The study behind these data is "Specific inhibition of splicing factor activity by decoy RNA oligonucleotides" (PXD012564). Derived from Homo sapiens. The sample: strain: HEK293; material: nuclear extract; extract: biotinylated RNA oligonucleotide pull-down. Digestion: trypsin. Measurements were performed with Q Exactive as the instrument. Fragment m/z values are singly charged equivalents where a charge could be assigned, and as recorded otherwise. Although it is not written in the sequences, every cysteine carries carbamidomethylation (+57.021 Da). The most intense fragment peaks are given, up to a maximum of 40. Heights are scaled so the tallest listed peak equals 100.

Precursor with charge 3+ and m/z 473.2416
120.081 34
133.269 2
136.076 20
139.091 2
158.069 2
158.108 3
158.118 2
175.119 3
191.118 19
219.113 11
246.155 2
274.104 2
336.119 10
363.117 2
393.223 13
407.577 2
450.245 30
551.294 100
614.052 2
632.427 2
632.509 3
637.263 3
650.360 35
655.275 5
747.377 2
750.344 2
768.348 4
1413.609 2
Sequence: AFYGDTLVTGFAR
Estimated probability: 99%
PTMs: none
Molecular formula: C66H96N16O19
Precursor error: -0.6 ppm
Bond coverage: 8 of 12
Order taken from the database: A1-F2, Y3-T6
Peak labels: 120.081 imm. F, 136.076 imm. Y, 175.119 y1, 191.118 a2, 219.113 b2, 246.155 y2, 274.104 internal GDT, 336.119 internal YGD, 393.223 y3, 450.245 y4, 551.294 y5, 637.263 b6-H2O, 650.360 y6, 655.275 b6, 750.344 b7-H2O, 768.348 b7